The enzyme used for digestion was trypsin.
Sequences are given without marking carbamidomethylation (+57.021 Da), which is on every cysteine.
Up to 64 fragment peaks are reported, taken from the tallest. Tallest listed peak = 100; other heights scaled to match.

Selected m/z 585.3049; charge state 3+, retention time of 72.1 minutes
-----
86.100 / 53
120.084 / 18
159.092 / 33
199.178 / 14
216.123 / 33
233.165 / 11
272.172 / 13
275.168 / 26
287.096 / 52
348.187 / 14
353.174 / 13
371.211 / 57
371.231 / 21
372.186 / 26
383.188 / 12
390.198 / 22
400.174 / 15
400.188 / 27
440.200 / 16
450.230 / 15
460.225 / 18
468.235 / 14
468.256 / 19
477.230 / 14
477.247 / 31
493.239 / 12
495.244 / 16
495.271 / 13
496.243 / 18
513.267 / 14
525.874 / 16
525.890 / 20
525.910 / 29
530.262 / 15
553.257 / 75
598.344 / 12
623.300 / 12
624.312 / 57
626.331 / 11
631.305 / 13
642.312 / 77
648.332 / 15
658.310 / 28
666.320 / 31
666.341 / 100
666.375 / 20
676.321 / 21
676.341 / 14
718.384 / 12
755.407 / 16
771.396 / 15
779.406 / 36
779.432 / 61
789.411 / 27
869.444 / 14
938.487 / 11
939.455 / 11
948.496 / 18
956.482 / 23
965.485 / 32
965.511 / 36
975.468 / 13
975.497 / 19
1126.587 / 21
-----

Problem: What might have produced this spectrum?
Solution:
* EQLSAFIWLLYDGAK | 99%

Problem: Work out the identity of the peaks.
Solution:
159.092  imm W
275.168  y3
372.186  y4-H2O
390.198  y4
553.257  y5
648.332  y6-H2O
658.310  b6-H2O
666.341  y6
676.321  b6
771.396  b7-H2O
779.432  y7
789.411  b7
948.496  y8-NH3
965.511  y8
975.497  b8

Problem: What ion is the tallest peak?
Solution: The identity of the m/z 666.341 peak is y6: the last 6 residues (LYDGAK), charge 1+.

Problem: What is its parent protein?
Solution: Chaperone protein HtpG (htpG, P56116, Helicobacter pylori), residues 582 to 596.